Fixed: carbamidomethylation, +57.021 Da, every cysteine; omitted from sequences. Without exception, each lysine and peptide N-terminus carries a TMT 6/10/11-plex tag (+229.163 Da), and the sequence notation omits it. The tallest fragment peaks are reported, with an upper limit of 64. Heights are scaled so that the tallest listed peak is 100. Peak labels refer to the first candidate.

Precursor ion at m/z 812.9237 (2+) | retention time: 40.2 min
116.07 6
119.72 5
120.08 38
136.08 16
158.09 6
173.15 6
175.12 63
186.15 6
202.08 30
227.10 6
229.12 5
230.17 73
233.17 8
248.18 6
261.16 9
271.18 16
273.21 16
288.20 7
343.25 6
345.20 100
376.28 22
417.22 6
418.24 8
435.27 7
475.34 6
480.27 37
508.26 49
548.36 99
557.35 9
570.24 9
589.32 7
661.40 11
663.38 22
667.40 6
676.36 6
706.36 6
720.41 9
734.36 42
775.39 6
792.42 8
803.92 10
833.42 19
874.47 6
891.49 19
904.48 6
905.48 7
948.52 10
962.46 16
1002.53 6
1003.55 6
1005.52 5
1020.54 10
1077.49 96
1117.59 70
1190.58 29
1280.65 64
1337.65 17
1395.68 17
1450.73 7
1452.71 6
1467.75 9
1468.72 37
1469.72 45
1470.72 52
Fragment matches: 175.12 (y1 +R) | 288.20 (y2 +I) | 435.27 (y3 +F) | 548.36 (y4 +L) | 663.38 (y5 +D) | 792.42 (y6 +E) | 891.49 (y7 +V) | 1020.54 (y8 +E) | 1117.59 (y9 +P) | 1280.65 (y10 +Y) | 345.20 (b1 +D) | 508.26 (b2 +Y) | 734.36 (b4 +PE) | 833.42 (b5 +V) | 962.46 (b6 +E) | 1077.49 (b7 +D) | 1190.58 (b8 +L) | 1337.65 (b9 +F) | 1450.73 (b10 +I) | 158.09 (y1-NH3) | 271.18 (y2-NH3) | 418.24 (y3-NH3) | 775.39 (y6-NH3) | 874.47 (y7-NH3) | 1002.53 (y8-H2O) | 480.27 (a2) | 706.36 (a4) | 803.92 (p-H2O^2) | 227.10 (internal PE) | 229.12 (internal EV) | 233.17 (internal LF-CO) | 261.16 (internal LF) | 570.24 (internal PEVED) | 120.08 (F immonium) | 136.08 (Y immonium) | 230.17 (whole tag)
ID: DYPEVEDLFIR
Match probability: 0.99
Runners-up: n/a
Modified residues: only the fixed ones | Formula: C72[13C]4H114N15[15N]O23 | Calculated monoisotopic mass: 1623.8347 Da | Precursor mass error: -1.2 ppm | Matched intensity: 73% | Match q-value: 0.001 | Precursor neutral mass: 1623.833 Da

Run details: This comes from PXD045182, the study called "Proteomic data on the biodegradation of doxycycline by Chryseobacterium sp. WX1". The biological material was derived from Chryseobacterium sp. P567. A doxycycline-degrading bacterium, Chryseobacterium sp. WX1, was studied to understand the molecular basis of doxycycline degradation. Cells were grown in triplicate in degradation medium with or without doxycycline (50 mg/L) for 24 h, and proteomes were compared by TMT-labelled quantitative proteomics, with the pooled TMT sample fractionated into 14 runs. Recorded for this sample: strain: WX1; material: cells; time: 24 h; medium: doxycycline degradation medium. Proteins were proteolysed with trypsin. Precursors were fragmented using HCD; instrument: Orbitrap Exploris 480.